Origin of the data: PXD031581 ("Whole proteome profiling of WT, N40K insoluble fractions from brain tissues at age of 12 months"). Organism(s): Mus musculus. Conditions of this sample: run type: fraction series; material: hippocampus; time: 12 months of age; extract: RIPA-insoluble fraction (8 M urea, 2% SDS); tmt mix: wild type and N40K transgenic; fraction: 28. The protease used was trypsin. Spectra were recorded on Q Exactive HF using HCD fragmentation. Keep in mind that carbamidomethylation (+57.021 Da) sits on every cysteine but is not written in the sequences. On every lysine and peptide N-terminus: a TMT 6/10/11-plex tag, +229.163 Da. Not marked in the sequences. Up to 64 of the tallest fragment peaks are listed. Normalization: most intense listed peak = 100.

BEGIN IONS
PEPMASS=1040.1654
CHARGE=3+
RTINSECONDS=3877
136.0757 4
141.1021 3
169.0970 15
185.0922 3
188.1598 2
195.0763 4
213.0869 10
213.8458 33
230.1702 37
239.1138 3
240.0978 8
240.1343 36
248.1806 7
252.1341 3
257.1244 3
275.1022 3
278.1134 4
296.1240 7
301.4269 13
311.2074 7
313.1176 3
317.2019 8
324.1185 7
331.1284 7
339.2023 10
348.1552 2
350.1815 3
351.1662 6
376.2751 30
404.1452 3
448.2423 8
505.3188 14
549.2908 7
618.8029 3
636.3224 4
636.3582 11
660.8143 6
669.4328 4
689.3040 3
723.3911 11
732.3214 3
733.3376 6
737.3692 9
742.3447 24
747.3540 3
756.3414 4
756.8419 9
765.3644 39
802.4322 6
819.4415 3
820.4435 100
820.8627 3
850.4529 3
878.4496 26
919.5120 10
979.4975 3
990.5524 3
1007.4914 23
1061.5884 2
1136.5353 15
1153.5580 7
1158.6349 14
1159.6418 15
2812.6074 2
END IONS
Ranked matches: {"SMTSELEEM[Oxidation]EYEQQPAAVPSMEK": "99%"}
Molecular formula: C126[13C]8H214N28[15N]2O48S3; Error: +4.7 ppm; Share of listed intensity explained: 69%; Cleavages seen: 17 of 22; From protein: SH3 and multiple ankyrin repeat domains protein 1 (Shank1, D3YZU4); Neutral mass: 3117.474 Da; Order taken from the database: M9-Q14
Explained peaks: 136.0757 is Y immonium, 141.1021 is internal PA-CO, 169.0970 is internal PA, 185.0922 is internal PS, 230.1702 is whole tag, 240.1343 is internal PAA, 257.1244 is internal QQ, 317.2019 is b1, 339.2023 is internal PAAV, 376.2751 is y1, 448.2423 is b2, 505.3188 is y2, 549.2908 is b3, 636.3224 is b4, 636.3582 is y3, 723.3911 is y4, 737.3692 is a5, 747.3540 is b5-H2O, 765.3644 is b5, 802.4322 is y5-H2O, 820.4435 is y5, 850.4529 is a6, 878.4496 is b6, 919.5120 is y6, 979.4975 is a7, 990.5524 is y7, 1007.4914 is b7, 1061.5884 is y8, 1136.5353 is b8, 1158.6349 is y9, 1159.6418 is y9 13C